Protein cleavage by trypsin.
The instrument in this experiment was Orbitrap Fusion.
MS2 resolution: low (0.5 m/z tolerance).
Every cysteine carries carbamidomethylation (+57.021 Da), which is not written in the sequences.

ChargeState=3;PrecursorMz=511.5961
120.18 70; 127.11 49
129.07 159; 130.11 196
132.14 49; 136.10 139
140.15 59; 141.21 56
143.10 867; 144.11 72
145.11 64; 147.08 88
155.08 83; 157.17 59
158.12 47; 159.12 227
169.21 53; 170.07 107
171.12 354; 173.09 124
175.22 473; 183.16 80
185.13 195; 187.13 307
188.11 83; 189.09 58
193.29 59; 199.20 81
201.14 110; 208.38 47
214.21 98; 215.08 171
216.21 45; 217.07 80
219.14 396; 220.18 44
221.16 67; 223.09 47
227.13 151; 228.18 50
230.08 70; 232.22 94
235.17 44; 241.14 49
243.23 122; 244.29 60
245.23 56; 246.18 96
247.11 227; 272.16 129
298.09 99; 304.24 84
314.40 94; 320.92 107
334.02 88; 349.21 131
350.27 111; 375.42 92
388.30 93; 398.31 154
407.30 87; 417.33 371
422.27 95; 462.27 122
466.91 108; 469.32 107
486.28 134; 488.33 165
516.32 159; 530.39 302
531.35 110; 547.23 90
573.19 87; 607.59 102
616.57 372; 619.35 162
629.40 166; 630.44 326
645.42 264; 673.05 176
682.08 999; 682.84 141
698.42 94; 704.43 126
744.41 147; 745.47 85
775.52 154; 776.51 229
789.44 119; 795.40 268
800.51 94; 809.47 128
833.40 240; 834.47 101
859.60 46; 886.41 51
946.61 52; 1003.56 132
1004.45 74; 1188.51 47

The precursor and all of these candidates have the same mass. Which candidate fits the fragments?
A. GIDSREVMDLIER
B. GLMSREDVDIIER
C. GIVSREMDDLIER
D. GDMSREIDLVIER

Choice B, GLMSREDVDIIER. Tally of matched b and y ions: 11 for A, 13 for B, 8 for C and 9 for D.

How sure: 0.99
Annotated peaks:
ion	m/z
y1+	175.22
y2+	304.24
y3+	417.33
y4+	530.39
y5+	645.42
y6+	744.41
y7+	859.60
y9++	573.19
y10++	616.57
y11++	682.08
b2+	171.12
b7+	789.44
b9+	1003.56
y1-H2O+	157.17
a2+	143.10
y4+ iso1	531.35
y6+ iso1	745.47
b9+ iso1	1004.45